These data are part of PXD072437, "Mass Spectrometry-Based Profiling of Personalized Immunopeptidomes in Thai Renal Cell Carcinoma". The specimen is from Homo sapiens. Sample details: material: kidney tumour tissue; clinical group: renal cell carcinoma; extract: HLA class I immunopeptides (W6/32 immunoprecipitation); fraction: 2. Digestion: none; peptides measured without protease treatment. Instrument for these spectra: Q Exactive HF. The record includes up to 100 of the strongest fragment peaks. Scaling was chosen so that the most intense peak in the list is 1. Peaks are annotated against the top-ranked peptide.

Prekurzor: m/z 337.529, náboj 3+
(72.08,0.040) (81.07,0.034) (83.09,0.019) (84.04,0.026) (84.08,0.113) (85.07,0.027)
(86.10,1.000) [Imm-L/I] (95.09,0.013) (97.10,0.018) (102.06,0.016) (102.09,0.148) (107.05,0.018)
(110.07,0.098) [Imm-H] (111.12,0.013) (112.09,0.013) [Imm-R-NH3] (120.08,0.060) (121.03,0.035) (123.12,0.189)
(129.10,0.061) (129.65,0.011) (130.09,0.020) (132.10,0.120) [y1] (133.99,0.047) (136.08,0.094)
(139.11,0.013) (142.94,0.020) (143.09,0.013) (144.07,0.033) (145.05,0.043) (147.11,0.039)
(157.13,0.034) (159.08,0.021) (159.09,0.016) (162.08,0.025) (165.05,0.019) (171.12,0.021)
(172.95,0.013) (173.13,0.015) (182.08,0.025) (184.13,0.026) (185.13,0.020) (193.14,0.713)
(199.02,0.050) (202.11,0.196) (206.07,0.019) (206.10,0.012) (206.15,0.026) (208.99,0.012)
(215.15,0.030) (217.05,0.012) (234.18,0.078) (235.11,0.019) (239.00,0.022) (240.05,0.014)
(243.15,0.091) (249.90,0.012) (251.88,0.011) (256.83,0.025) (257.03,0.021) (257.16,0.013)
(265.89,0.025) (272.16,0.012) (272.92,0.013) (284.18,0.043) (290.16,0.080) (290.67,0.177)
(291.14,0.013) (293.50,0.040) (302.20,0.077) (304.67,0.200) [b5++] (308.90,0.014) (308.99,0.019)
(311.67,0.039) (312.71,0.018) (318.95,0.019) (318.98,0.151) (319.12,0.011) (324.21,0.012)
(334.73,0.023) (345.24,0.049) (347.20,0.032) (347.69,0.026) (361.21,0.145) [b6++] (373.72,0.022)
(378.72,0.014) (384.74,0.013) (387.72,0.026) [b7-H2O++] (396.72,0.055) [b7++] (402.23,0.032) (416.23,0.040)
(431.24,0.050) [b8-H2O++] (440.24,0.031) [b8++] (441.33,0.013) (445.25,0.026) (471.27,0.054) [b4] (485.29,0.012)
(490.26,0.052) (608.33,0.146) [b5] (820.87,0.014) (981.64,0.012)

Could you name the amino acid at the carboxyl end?
Leucine or isoleucine, symbol L/I.

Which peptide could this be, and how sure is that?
{"SRNLHLASL": "95%"}

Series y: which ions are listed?
y1.